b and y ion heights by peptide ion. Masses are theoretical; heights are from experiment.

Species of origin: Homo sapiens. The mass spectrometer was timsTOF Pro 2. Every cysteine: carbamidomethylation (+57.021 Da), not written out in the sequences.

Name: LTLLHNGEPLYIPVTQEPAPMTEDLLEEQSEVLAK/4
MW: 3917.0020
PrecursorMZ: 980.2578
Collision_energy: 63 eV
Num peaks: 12
331.234 92 y_3
430.302 43 y_4
682.882 77 b_12^2
692.409 73 b_6
751.883 100 y_13^2
774.436 12 y_7
802.407 54 y_14^2
878.473 99 b_8
1145.605 48 y_10
1258.689 12 y_11
1364.757 29 b_12
1560.878 45 b_14

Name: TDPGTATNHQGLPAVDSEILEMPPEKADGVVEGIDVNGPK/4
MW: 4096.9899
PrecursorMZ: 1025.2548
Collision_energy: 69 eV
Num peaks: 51
244.166 38 y_2
301.187 43 y_3
371.156 57 b_4
415.230 54 y_4
514.275 54 y_10^2
514.298 37 y_5
543.241 29 b_6
629.325 43 y_6
644.289 44 b_7
645.807 57 b_13^2
681.326 46 b_14^2
730.860 43 b_15^2
742.409 25 y_7
749.399 49 y_15^2
758.332 7 b_8
788.374 90 b_16^2
799.431 100 y_8
831.890 45 b_17^2
862.447 18 y_17^2
895.390 39 b_9
896.411 87 b_18^2
910.973 88 y_18^2
928.473 40 y_9
952.953 39 b_19^2
976.493 72 y_19^2
1009.495 26 b_20^2
1023.449 43 b_10
1027.542 47 y_10
1041.015 51 y_20^2
1074.016 43 b_21^2
1080.470 23 b_11
1097.557 85 y_21^2
1139.536 42 b_22^2
1154.099 40 y_22^2
1183.632 32 y_12
1193.555 24 b_12
1218.620 36 y_23^2
1236.589 38 b_24^2
1290.607 7 b_13
1298.659 42 y_13
1319.649 21 y_25^2
1361.644 14 b_14
1369.696 54 y_14
1458.190 35 b_28^2
1486.701 19 b_29^2
1536.235 7 b_30^2
1538.281 27 y_30^2
1575.740 31 b_16
1723.886 48 y_17
1727.862 19 y_33^2
1820.939 16 y_18

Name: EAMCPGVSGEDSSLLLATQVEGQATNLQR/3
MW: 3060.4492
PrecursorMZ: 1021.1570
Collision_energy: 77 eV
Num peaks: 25
175.119 50 y_1
303.178 10 y_2
332.127 57 b_3
492.158 20 b_4
530.305 53 y_4
631.352 44 y_5
646.232 23 b_6
702.389 48 y_6
745.301 100 b_7
830.448 40 y_7
887.469 45 y_8
889.354 24 b_9
1016.512 76 y_9
1115.569 37 y_21^2
1115.580 19 y_10
1133.424 40 b_11
1208.619 38 y_23^2
1243.639 49 y_11
1307.488 48 b_13
1344.687 39 y_12
1415.724 58 y_13
1420.572 33 b_14
1528.808 30 y_14
1533.656 50 b_15
1646.740 18 b_16

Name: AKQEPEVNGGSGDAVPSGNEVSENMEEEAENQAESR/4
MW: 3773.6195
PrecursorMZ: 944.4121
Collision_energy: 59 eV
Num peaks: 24
229.124 57 b_4^2
262.151 58 y_2
328.198 54 b_3
391.194 80 y_3
457.241 27 b_4
462.231 76 y_4
549.265 100 b_11^2
590.289 77 y_5
704.332 80 y_6
720.342 88 b_15^2
782.404 51 b_7
833.375 30 y_7
896.447 44 b_8
904.412 49 y_8
962.438 49 b_20^2
1033.454 24 y_9
1097.522 32 b_11
1162.497 34 y_10
1168.483 44 y_21^2
1340.608 47 b_14
1436.115 46 b_28^2
1439.676 33 b_15
1665.666 10 y_14
1752.698 15 y_15

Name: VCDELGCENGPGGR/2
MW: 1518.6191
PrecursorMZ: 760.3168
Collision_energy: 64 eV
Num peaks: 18
232.140 16 y_2
260.106 20 b_2
289.162 12 y_3
375.133 13 b_3
386.215 18 y_4
443.236 31 y_5
504.176 11 b_4
557.279 25 y_6
617.260 18 b_5
674.281 19 b_6
686.322 15 y_7
846.352 23 y_8
903.374 100 y_9
1016.458 10 y_10
1134.419 3 b_10
1145.500 3 y_11
1260.527 34 y_12
1420.558 5 y_13

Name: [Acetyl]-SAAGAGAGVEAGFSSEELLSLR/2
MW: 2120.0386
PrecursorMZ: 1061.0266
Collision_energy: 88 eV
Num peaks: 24
201.087 68 b_2
272.124 46 b_3
288.203 59 y_2
329.146 92 b_4
375.235 52 y_3
400.183 100 b_5
457.204 70 b_6
488.319 36 y_4
528.241 38 b_7
585.263 52 b_8
601.403 30 y_5
684.331 71 b_9
730.446 50 y_6
859.488 32 y_7
941.432 8 b_12
1033.552 40 y_9
1180.621 7 y_10
1237.642 61 y_11
1308.679 51 y_12
1437.722 16 y_13
1536.790 29 y_14
1593.812 37 y_15
1721.870 24 y_17
1792.908 36 y_18

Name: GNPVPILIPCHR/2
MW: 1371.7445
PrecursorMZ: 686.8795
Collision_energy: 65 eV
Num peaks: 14
172.072 7 b_2
175.119 3 y_1
269.124 11 b_3
312.178 3 y_2
368.193 2 b_4
465.246 1 b_5
472.209 8 y_3
569.261 32 y_4
682.345 10 y_5
795.429 19 y_6
908.513 6 y_7
1005.566 100 y_8
1104.635 6 y_9
1201.687 2 y_10

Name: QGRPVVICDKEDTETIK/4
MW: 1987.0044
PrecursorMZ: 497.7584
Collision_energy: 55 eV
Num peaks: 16
260.197 100 y_2
342.188 48 b_3
361.245 35 y_3
439.241 72 b_4
482.253 41 y_8^2
490.287 54 y_4
538.310 46 b_5
591.335 55 y_5
637.378 67 b_6
641.832 52 b_11^2
699.346 14 b_12^2
706.362 21 y_6
750.462 28 b_7
835.404 58 y_7
1025.520 37 b_9
1078.526 46 y_9

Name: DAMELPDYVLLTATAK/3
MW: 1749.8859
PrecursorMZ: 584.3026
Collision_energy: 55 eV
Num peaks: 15
218.150 42 y_2
318.112 26 b_3
319.198 43 y_3
359.229 16 y_7^2
390.235 79 y_4
447.154 37 b_4
491.282 51 y_5
560.238 25 b_5
604.366 100 y_6
717.451 79 y_7
772.318 32 b_7
935.382 13 b_8
979.582 21 y_9
1094.609 8 y_10
1191.662 18 y_11

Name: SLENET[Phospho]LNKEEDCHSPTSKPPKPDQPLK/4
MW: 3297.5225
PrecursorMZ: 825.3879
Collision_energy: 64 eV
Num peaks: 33
201.123 18 b_2
260.197 30 y_2
330.166 25 b_3
349.198 28 y_6^2
357.250 40 y_3
444.209 15 b_4
485.308 13 y_4
510.298 76 y_9^2
555.247 9 b_9^2
573.251 19 b_5
574.345 17 y_10^2
600.335 16 y_5
617.861 18 y_11^2
619.769 3 b_10^2
684.290 22 b_11^2
697.388 100 y_6
716.912 28 y_13^2
760.428 11 y_14^2
825.483 16 y_7
828.957 27 y_15^2
922.536 31 y_8
933.864 17 b_15^2
981.392 12 b_8
1019.588 19 y_9
1031.007 8 y_18^2
1140.478 9 b_19^2
1147.683 10 y_10
1159.576 11 y_20^2
1234.715 15 y_11
1363.646 12 y_23^2
1407.618 15 b_24^2
1432.816 12 y_13
1471.647 8 b_25^2

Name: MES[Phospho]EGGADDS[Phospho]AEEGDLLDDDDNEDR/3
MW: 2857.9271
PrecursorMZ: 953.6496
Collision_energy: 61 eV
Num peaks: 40
175.119 8 y_1
261.090 12 b_2
290.146 24 y_2
382.146 4 y_6^2
419.188 14 y_3
428.089 8 b_3
533.231 42 y_4
553.715 15 y_9^2
557.131 7 b_4
610.257 10 y_10^2
614.153 10 b_5
648.258 20 y_5
667.771 10 y_11^2
671.174 2 b_6
696.281 13 y_12^2
742.211 12 b_7
760.803 11 y_13^2
763.285 36 y_6
825.324 7 y_14^2
857.238 13 b_8
878.312 43 y_7
944.342 10 y_16^2
972.265 3 b_9
993.339 100 y_8
1001.855 9 y_17^2
1106.423 42 y_9
1123.398 10 y_20^2
1151.909 13 y_21^2
1210.301 4 b_11
1219.507 9 y_10
1334.534 6 y_11
1339.343 2 b_12
1391.556 17 y_12
1468.386 4 b_13
1520.598 9 y_13
1525.407 6 b_14
1640.434 2 b_15
1649.641 2 y_14
1720.678 10 y_15
1753.518 4 b_16

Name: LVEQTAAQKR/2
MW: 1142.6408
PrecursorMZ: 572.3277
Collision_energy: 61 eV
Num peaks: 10
175.119 25 y_1
213.160 35 b_2
342.202 31 b_3
470.261 28 b_4
573.347 14 y_5
674.394 25 y_6
713.383 18 b_7
802.453 70 y_7
931.496 100 y_8
1030.564 12 y_9

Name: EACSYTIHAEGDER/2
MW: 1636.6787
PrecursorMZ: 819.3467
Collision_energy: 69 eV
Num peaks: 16
175.119 74 y_1
304.162 64 y_2
361.118 99 b_3
476.210 63 y_4
605.253 47 y_5
611.213 79 b_5
676.290 100 y_6
712.261 43 b_6
813.349 89 y_7
825.345 22 b_7
926.433 24 y_8
1027.480 92 y_9
1033.441 11 b_9
1190.544 11 y_10
1277.576 12 y_11
1463.574 23 b_13